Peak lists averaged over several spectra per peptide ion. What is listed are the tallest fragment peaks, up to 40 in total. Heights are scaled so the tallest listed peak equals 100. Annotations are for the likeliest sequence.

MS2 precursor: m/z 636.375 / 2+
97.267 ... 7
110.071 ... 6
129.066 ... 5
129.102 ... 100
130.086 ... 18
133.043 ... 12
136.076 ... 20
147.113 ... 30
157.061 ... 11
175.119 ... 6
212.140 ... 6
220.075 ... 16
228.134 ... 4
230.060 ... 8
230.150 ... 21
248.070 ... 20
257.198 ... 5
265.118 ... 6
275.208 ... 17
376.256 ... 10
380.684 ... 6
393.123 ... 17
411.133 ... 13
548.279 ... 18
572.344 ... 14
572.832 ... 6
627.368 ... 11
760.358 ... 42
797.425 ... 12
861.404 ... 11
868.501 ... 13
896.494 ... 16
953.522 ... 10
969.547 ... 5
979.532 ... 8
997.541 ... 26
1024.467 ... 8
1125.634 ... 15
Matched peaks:
y1 147.113
y2 275.208
y3 376.256
b2 228.134
b7 797.425
b8 896.494
b9 997.541
b10 1125.634
y1-H2O 129.102
y1-NH3 130.086
y2-H2O 257.198
y5-NH3 572.344
b9-H2O 979.532
a8 868.501
a9 969.547
prec-H2O^2 627.368
Proposed peptide: INGREINVTKK
Match confidence: confident, 99%
Competing matches: n/a
Modified residues: none | Calculated mass: 1270.7357 Da | Matched intensity: 52% | Cleavages seen: 5 of 10 | Source protein: ATP-dependent zinc metalloprotease FtsH (ftsH, P0AAI3) | Residues: 51-61 | Order not shown by the fragments: I1-N2, G3-N7

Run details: Sample from Escherichia coli. Peptide fragmentation: HCD.